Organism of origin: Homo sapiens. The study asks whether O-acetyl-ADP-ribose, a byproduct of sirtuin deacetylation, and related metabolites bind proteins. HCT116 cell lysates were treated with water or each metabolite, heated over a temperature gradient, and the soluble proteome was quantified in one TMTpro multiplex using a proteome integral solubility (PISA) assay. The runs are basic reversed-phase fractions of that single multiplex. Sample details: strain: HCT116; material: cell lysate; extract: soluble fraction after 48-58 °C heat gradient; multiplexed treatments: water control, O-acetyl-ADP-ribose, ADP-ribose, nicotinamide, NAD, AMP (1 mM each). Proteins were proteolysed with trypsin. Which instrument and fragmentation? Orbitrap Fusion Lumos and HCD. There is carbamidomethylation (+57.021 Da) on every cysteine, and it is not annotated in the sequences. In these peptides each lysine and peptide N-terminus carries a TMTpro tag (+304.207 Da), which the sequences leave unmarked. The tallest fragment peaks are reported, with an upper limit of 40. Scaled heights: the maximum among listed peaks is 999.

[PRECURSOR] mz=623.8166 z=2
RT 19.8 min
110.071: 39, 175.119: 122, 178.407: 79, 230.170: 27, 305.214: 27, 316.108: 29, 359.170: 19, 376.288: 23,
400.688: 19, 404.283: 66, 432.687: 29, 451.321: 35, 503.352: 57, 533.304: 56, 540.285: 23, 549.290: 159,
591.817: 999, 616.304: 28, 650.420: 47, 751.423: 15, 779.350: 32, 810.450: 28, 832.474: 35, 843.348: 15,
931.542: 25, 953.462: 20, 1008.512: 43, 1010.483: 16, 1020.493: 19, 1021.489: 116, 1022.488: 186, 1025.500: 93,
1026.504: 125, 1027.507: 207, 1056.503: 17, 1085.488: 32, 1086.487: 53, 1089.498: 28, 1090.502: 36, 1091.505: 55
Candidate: VVFCM[Oxidation]DR
Confidence: 0.90
PTMs: oxidation on M5 | Elemental formula: C47[13C]7H88N12[15N]2O15S2 | Error: +1.3 ppm | Explained intensity: 47% | Bonds covered: 5 of 6 | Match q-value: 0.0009 | Protein: DnaJ homolog subfamily C member 7 (DNAJC7, Q99615) | Organism: Homo sapiens | Observed mass: 1245.619 Da | Residues the ladder does not order: M5-D6
Ions assigned: 591.817 -> p-CH4SO++, 175.119 -> y1, 404.283 -> b1, 503.352 -> b2, 650.420 -> b3, 1008.512 -> b6-CH4SO, 779.350 -> y6-CH4SO, 810.450 -> b4, 305.214 -> cleaved tag, 376.288 -> a1, 843.348 -> y6